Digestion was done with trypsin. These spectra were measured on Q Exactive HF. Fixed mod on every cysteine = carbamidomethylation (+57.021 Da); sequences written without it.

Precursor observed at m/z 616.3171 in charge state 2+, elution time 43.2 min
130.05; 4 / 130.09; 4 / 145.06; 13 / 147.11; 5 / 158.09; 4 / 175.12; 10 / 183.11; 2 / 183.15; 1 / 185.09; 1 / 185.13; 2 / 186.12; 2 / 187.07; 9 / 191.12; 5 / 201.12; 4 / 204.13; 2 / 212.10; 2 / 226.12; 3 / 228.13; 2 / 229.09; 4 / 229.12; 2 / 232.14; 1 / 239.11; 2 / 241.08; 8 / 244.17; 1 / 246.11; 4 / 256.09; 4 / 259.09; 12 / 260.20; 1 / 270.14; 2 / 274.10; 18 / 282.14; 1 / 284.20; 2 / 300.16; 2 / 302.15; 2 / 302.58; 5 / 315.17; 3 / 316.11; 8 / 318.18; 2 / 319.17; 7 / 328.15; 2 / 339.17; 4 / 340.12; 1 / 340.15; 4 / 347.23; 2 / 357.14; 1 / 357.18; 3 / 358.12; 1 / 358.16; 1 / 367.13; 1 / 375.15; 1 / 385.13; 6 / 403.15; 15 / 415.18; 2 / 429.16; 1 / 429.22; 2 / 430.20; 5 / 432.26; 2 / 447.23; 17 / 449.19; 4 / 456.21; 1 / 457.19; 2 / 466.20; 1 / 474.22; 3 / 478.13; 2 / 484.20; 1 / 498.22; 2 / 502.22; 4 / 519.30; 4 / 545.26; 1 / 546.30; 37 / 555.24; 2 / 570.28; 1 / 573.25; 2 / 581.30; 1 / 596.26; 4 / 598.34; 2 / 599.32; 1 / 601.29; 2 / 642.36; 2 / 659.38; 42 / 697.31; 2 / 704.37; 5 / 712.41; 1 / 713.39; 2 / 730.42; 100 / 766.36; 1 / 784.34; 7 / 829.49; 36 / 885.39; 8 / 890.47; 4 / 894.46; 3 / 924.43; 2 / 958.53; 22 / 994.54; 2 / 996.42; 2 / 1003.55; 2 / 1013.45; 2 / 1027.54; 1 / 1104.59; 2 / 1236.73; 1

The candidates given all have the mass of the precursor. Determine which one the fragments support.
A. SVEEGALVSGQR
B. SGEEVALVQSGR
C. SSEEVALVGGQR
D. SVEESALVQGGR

The answer is B, SGEEVALVQSGR. b and y ions matched in the spectrum: 7 for A, 14 for B, 1 for C and 2 for D.

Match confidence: very strong
Fragment annotation: b2+ at 145.06; y1-NH3+ at 158.09; y1+ at 175.12; AL internal at 185.13; GE internal at 187.07; EV-CO internal at 201.12; VQ internal at 228.13; EV internal at 229.12; y2+ at 232.14; EE-H2O internal at 241.08; a3+ at 246.11; b3-H2O+ at 256.09; EE internal at 259.09; b3+ at 274.10; EVA-H2O internal at 282.14; VAL internal at 284.20; EVA internal at 300.16; y3-NH3+ at 302.15; VQS internal at 315.17; GEE internal at 316.11; y3+ at 319.17; EEV-H2O internal at 340.15; EEV internal at 358.16; a4+ at 375.15; b4-H2O+ at 385.13; b4+ at 403.15; GEEV internal at 415.18; y4-H2O+ at 429.22; y4-NH3+ at 430.20; y4+ at 447.23; a5+ at 474.22; b5-H2O+ at 484.20; b5+ at 502.22; a6+ at 545.26; y5+ at 546.30; b6-H2O+ at 555.24; b6+ at 573.25; y6-NH3+ at 642.36; y6+ at 659.38; y7-H2O+ at 712.41; y7-NH3+ at 713.39; y7+ at 730.42; y8+ at 829.49; y9+ at 958.53